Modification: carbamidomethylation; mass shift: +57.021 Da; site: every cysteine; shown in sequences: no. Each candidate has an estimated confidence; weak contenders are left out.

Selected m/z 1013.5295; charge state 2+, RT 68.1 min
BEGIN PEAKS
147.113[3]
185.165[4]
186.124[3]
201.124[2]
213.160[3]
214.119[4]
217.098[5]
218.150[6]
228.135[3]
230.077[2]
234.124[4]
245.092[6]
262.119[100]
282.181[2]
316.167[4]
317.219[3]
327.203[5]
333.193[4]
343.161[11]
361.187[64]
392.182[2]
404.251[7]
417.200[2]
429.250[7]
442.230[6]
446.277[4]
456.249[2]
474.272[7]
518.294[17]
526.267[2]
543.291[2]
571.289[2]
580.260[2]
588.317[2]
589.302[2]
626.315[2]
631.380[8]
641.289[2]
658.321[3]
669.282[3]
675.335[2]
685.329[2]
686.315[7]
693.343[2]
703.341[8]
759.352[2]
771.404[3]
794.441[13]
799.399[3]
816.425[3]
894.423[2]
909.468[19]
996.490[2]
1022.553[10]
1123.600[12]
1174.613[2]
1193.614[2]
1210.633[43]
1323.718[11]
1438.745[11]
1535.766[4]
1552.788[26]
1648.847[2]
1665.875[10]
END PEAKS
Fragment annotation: 147.113: y1 +K, 218.150: y2 +A, 317.219: y3 +V, 404.251: y4 +S, 518.294: y5 +N, 631.380: y6 +I, 794.441: y7 +Y, 909.468: y8 +D, 1022.553: y9 +I, 1123.600: y10 +T, 1210.633: y11 +S, 1323.718: y12 +I, 1438.745: y13 +D, 1552.788: y14 +N, 1665.875: y15 +I, 262.119: b2 +FN, 361.187: b3 +V, 474.272: b4 +I, 588.317: b5 +N, 703.341: b6 +D, 816.425: b7 +I, 201.124: y2-NH3, 1193.614: y11-NH3, 1535.766: y14-NH3, 1648.847: y15-NH3, 245.092: b2-NH3, 571.289: b5-NH3, 685.329: b6-H2O, 686.315: b6-NH3, 799.399: b7-NH3, 234.124: a2, 333.193: a3, 446.277: a4, 185.165: internal-VI-CO, 186.124: internal-NV-CO, 213.160: internal-VI, 214.119: internal-NV, 228.135: internal-IN, 230.077: internal-ND, 327.203: internal-NVI, 343.161: internal-IND, 392.182: internal-IDY, 417.200: internal-DIST, 442.230: internal-VIND, 456.249: internal-INDI
Possible peptides:
  FNVINDISTIDYINSVAK, probability 99%
Error: +1.3 ppm; Matched intensity: 91%; Protein: Uncharacterized protein (GPY51_03190, A0A6L9JNA3); Taxon: Photorhabdus laumondii; Observed mass: 2025.044 Da

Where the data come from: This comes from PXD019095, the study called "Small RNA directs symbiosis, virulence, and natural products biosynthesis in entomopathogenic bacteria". The specimen is from Photorhabdus laumondii. Digestion was done with trypsin. The mass spectrometer used for acquisition was Q Exactive.